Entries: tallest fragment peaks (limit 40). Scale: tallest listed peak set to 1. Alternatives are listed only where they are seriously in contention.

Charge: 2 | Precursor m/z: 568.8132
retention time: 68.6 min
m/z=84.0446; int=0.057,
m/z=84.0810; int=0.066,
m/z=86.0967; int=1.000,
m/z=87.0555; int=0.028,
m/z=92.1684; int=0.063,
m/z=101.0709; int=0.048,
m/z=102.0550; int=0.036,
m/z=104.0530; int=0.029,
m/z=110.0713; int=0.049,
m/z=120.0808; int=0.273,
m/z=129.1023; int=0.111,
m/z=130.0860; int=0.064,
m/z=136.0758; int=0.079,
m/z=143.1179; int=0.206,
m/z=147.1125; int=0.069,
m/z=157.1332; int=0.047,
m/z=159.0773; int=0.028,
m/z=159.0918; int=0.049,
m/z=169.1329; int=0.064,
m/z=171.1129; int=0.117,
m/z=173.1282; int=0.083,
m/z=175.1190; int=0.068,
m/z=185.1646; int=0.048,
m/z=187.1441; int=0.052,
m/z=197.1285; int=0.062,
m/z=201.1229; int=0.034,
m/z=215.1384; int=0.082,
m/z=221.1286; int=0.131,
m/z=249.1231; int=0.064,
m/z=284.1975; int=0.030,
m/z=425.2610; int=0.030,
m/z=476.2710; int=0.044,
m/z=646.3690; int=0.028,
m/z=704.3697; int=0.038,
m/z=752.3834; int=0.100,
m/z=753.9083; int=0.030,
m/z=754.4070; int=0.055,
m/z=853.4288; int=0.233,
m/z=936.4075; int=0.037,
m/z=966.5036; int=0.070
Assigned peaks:
84.0446 → immonium E-H2O
84.0810 → immonium K-NH3
86.0967 → immonium L/I
102.0550 → immonium E
120.0808 → immonium F
129.1023 → y1-H2O
130.0860 → y1-NH3
143.1179 → a2
147.1125 → y1
171.1129 → b2
173.1282 → int. SL-CO
187.1441 → int. IT-CO
197.1285 → int. IT-H2O
201.1229 → int. SL
215.1384 → int. IT
221.1286 → int. TF-CO
249.1231 → int. TF
284.1975 → b3
476.2710 → y4
752.3834 → y6
853.4288 → y7
966.5036 → y8
Rank 1: GLITFESLEK
How sure: 0.99
Also possible: none found
Theoretical neutral mass: 1135.6125 Da; Intensity explained: 78%; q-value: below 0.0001; Protein match: Plasminogen receptor (KT) (Plgrkt, Q9D3P8); Observed mass: 1135.612 Da

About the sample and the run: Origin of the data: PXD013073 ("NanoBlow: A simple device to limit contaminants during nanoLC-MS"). Sample: Mus musculus. Sample conditions: material: brain tryptic digest; dose: 100 ng peptide injected. Digest: trypsin. Spectra were acquired by HCD fragmentation; the instrument was Q Exactive.